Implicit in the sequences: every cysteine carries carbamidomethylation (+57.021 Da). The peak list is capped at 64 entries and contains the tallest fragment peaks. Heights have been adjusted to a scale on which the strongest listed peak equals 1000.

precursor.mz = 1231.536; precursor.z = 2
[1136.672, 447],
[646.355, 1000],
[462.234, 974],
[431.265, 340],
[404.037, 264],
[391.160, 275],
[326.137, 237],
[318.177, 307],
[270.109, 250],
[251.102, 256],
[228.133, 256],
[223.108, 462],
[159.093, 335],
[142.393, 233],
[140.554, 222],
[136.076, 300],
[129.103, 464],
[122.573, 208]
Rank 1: SYGTEVDWMDSTSEEVALWEK
ID confidence: 60%
Observed mass: 2461.057 Da
Interpreted peaks: y5 646.355; y3 462.234; y1-18 129.103; a2 223.108; immonium W 159.093; immonium Y 136.076; b4-18 391.160; b2 251.102

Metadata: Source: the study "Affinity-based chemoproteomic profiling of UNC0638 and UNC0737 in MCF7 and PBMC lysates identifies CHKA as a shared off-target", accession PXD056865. The sample derives from Homo sapiens. Experimental condition: strain: MCF7; material: whole cell lysate; extract: affinity pull-down on immobilised UNC0965 (biotinylated UNC0638). Enzymatic digestion was performed using trypsin. Analysis was carried out on Q Exactive. Peaks come from MaxQuant's processed lists, in which most multiply charged fragments are given as 1+.